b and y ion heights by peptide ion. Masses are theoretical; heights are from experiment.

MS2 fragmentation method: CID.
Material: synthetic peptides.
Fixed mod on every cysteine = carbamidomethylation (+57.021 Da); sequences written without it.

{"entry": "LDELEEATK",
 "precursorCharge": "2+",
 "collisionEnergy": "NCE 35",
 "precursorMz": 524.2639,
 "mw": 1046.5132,
 "productMz": [229.1183, 248.1605, 319.1976, 345.6871, 358.1609, 410.2083, 448.2402, 467.7218, 471.2449, 577.2828, 600.2875, 690.3668, 729.3301, 800.3672, 819.4094, 901.4149, 934.4364],
 "i": [417, 56, 111, 28, 250, 222, 236, 42, 194, 556, 69, 472, 69, 69, 1000, 83, 236],
 "assignment": ["b2", "y2", "y3", "y6++", "b3", "y7++", "y4", "y8++", "b4", "y5", "b5", "y6", "b6", "b7", "y7", "b8", "y8"]}

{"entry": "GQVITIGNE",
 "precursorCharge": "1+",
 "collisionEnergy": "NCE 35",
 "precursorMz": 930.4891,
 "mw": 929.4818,
 "productMz": [285.1557, 319.1248, 398.2398, 432.2089, 499.2875, 533.2566, 612.3715, 646.3406, 669.3930, 745.4091, 783.4359, 873.4677],
 "i": [30, 51, 51, 91, 192, 565, 1000, 232, 141, 121, 687, 30],
 "assignment": ["b3", "y3", "b4", "y4", "b5", "y5", "b6", "y6", "b7", "y7", "b8", "y8"]}

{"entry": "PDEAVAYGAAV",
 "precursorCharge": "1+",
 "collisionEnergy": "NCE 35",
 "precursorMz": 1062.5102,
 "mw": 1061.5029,
 "productMz": [342.1296, 413.1667, 480.2453, 512.2351, 551.2824, 583.2722, 650.3508, 746.3356, 803.3570, 874.3941, 945.4312],
 "i": [30, 90, 20, 90, 70, 180, 20, 330, 140, 740, 1000],
 "assignment": ["b3", "b4", "y5", "b5", "y6", "b6", "y7", "b7", "b8", "b9", "b10"]}

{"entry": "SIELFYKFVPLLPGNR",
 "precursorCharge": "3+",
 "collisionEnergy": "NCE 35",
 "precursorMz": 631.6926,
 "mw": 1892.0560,
 "productMz": [222.1217, 278.6637, 330.1660, 346.1833, 383.7321, 433.2664, 441.2420, 443.2500, 514.7762, 556.3202, 564.3104, 570.8480, 590.3184, 612.8368, 652.3797, 669.4042, 725.9139, 753.3818, 766.4570, 774.4473, 782.4559, 846.9772, 881.4767, 1028.5452, 1127.6135, 1337.7504, 1450.8345],
 "i": [50, 20, 20, 20, 930, 40, 10, 1000, 80, 260, 240, 20, 30, 90, 80, 300, 450, 20, 810, 20, 40, 80, 30, 130, 310, 20, 20],
 "assignment": ["y4++", "y5++", "b3", "y3", "y7++", "y8++", "b7++", "b4", "b8++", "y5", "b9++", "y10++", "b5", "b10++", "y11++", "y6", "y12++", "b6", "y7", "b13++", "y13++", "y14++", "b7", "b8", "b9", "b11", "b12"]}

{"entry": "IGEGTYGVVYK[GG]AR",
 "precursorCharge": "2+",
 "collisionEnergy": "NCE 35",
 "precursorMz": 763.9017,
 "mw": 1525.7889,
 "productMz": [246.1561, 300.1554, 357.1768, 458.2245, 488.2939, 535.2931, 585.8170, 614.3276, 621.2878, 641.3273, 651.3573, 678.3093, 678.8489, 707.3597, 750.4257, 777.3777, 849.4941, 876.4462, 906.5156, 1039.5095, 1069.5789, 1170.6266, 1227.6481, 1281.6473, 1352.6844],
 "i": [70, 30, 30, 40, 350, 30, 40, 100, 110, 10, 890, 30, 120, 380, 910, 70, 230, 160, 1000, 50, 510, 80, 90, 120, 70],
 "assignment": ["y2", "b3", "b4", "b5", "y3", "y8++", "y9++", "y10++", "b6", "b11++", "y4", "b7", "y11++", "y12++", "y5", "b8", "y6", "b9", "y7", "b10", "y8", "y9", "y10", "b11", "b12"]}

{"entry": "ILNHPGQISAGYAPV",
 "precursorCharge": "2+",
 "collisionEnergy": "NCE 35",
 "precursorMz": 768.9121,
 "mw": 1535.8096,
 "productMz": [215.1390, 286.1761, 478.2773, 577.2980, 626.3276, 655.8280, 661.8462, 664.3301, 710.3726, 712.3701, 760.4100, 873.4941, 960.5261, 1031.5632, 1059.5470, 1088.5847, 1251.6481, 1322.6852],
 "i": [20, 80, 20, 20, 60, 20, 320, 40, 120, 20, 20, 80, 40, 60, 30, 30, 240, 1000],
 "assignment": ["y2", "y3", "b4", "y6", "b12++", "y13++", "b13++", "y7", "b14++", "y14++", "b7", "b8", "b9", "b10", "y11", "b11", "b12", "b13"]}

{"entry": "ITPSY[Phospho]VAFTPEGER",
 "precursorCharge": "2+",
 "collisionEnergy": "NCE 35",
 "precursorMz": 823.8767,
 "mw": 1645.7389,
 "productMz": [361.1830, 587.2784, 642.2535, 688.3260, 716.8109, 741.3219, 767.3347, 812.3590, 835.3945, 906.4316, 959.4274, 1005.5000, 1060.4751, 1248.5297, 1335.5616, 1432.6144],
 "i": [10, 240, 20, 310, 1000, 40, 30, 50, 110, 100, 160, 70, 80, 10, 20, 30],
 "assignment": ["y3", "y5", "b5", "y6", "y12++", "b6", "y13++", "b7", "y7", "y8", "b8", "y9", "b9", "y10", "y11", "y12"]}

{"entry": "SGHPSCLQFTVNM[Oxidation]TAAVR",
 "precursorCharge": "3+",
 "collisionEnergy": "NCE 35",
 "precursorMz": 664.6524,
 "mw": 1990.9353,
 "productMz": [274.1874, 282.1197, 313.6212, 332.6760, 345.2245, 370.1632, 379.1725, 389.6974, 416.2616, 434.1925, 439.2317, 466.2045, 489.7555, 507.7267, 517.3093, 558.2505, 563.2897, 607.7848, 626.2351, 627.3190, 683.8610, 738.3239, 739.3192, 763.8763, 778.3876, 788.8478, 807.3923, 824.3663, 855.9188, 859.8849, 867.3777, 877.4560, 909.4191, 924.4482, 978.5037, 1014.4462, 1115.4939, 1125.5721, 1214.5623, 1328.6052],
 "i": [90, 50, 20, 40, 210, 30, 30, 180, 220, 250, 160, 30, 240, 300, 350, 620, 300, 800, 70, 70, 40, 340, 220, 20, 990, 160, 30, 380, 170, 500, 260, 300, 1000, 50, 160, 180, 60, 120, 120, 10],
 "assignment": ["y2", "b3", "b6++", "y6++", "y3", "b7++", "b4", "y7++", "y4", "b8++", "y8++", "b5", "y9++", "b9++", "y5", "b10++", "y10++", "b11++", "b6", "y11++", "y12++", "b13++", "b7", "y13++", "y7", "b14++", "y14++", "b15++", "y15++", "b16++", "b8", "y8", "b17++", "y16++", "y9", "b9", "b10", "y10", "b11", "b12"]}

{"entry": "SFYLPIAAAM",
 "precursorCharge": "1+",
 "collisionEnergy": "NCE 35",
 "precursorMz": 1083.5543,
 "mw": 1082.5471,
 "productMz": [398.1711, 511.2551, 573.3065, 608.3079, 686.3906, 721.3920, 792.4291, 849.4539, 863.4662, 934.5033],
 "i": [30, 50, 620, 60, 140, 150, 260, 50, 610, 1000],
 "assignment": ["b3", "b4", "y6", "b5", "y7", "b6", "b7", "y8", "b8", "b9"]}

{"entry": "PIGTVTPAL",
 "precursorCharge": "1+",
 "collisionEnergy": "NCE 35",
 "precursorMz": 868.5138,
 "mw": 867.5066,
 "productMz": [268.1656, 300.1918, 369.2133, 401.2395, 468.2816, 569.3293, 601.3555, 658.3770, 666.3821, 737.4192],
 "i": [45, 148, 68, 261, 148, 1000, 11, 80, 80, 227],
 "assignment": ["b3", "y3", "b4", "y4", "b5", "b6", "y6", "y7", "b7", "b8"]}

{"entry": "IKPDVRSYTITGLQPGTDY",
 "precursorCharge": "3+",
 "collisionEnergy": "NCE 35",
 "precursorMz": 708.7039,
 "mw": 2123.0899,
 "productMz": [552.2300, 553.3344, 587.3350, 637.8588, 666.3695, 680.2886, 722.9116, 786.9409, 850.3941, 863.9780, 914.5018, 941.9627, 951.4418, 972.0153],
 "i": [380, 120, 40, 20, 20, 60, 90, 1000, 10, 20, 80, 10, 20, 100],
 "assignment": ["y5", "b5", "b10++", "b11++", "b12++", "y6", "b13++", "b14++", "y8", "b16++", "b17++", "y17++", "y9", "b18++"]}

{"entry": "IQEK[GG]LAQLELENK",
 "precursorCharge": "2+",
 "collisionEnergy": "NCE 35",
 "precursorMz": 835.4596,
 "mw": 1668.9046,
 "productMz": [242.1499, 261.1557, 371.1925, 373.2082, 390.1983, 503.2824, 519.8007, 584.3220, 613.3304, 632.3250, 640.8641, 650.3670, 714.8883, 726.4145, 745.4091, 762.4069, 778.9175, 797.4516, 873.4677, 925.5101, 944.5048, 1038.5942, 1057.5887, 1167.6368, 1280.7208, 1299.7267, 1409.7634, 1428.7693, 1523.8064],
 "i": [30, 120, 90, 30, 130, 390, 10, 20, 220, 390, 20, 60, 340, 420, 520, 90, 570, 360, 410, 210, 1000, 290, 640, 300, 220, 210, 210, 340, 50],
 "assignment": ["b2", "y2", "b3", "y6++", "y3", "y4", "b8++", "b9++", "b4", "y5", "b10++", "y10++", "y11++", "b5", "y6", "b12++", "y12++", "b6", "y7", "b7", "y8", "b8", "y9", "b9", "b10", "y10", "b11", "y11", "b12"]}

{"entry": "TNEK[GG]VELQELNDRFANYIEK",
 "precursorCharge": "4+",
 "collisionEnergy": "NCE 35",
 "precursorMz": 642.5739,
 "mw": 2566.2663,
 "productMz": [216.0979, 276.1554, 343.6770, 345.1405, 369.1951, 385.8646, 389.2395, 408.1983, 442.7292, 461.5736, 464.7404, 504.5878, 520.7798, 528.7697, 547.2740, 552.3028, 561.9481, 578.2933, 584.9687, 587.2784, 593.2910, 610.9709, 627.9829, 634.6499, 635.3148, 649.8329, 661.0057, 666.3457, 672.6642, 686.3468, 691.8568, 706.8544, 727.0187, 737.3828, 741.7183, 756.3781, 764.3679, 784.7325, 807.7275, 815.3893, 820.4073, 822.7468, 842.4185, 876.9494, 884.4512, 928.4734, 941.4707, 991.0049, 1040.5524, 1056.5320],
 "i": [70, 10, 20, 50, 10, 10, 10, 50, 60, 20, 90, 20, 80, 80, 130, 20, 20, 80, 460, 70, 80, 40, 160, 80, 150, 20, 80, 30, 10, 100, 370, 10, 20, 30, 320, 1000, 50, 520, 30, 150, 880, 120, 60, 170, 20, 70, 140, 20, 10, 10],
 "assignment": ["b2", "y2", "b5++", "b3", "y6++", "y9+++", "y3", "b6++", "y7++", "y11+++", "b7++", "y12+++", "y8++", "b8++", "y13+++", "y4", "b13+++", "y9++", "y14+++", "b4", "b9++", "b14+++", "y15+++", "b15+++", "y10++", "b10++", "y16+++", "y5", "b16+++", "b5", "y11++", "b11++", "b17+++", "y6", "y17+++", "y12++", "b12++", "y18+++", "b19+++", "b6", "y13++", "y19+++", "b13++", "y14++", "y7", "b7", "y15++", "y16++", "y8", "b8"]}

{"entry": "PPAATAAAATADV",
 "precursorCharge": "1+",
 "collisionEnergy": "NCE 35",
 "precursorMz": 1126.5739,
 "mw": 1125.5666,
 "productMz": [337.1870, 438.2347, 509.2718, 580.3090, 651.3461, 722.3832, 823.4308, 894.4680, 1009.4949, 1029.5211],
 "i": [20, 50, 30, 90, 260, 360, 100, 170, 1000, 60],
 "assignment": ["b4", "b5", "b6", "b7", "b8", "b9", "b10", "b11", "b12", "y12"]}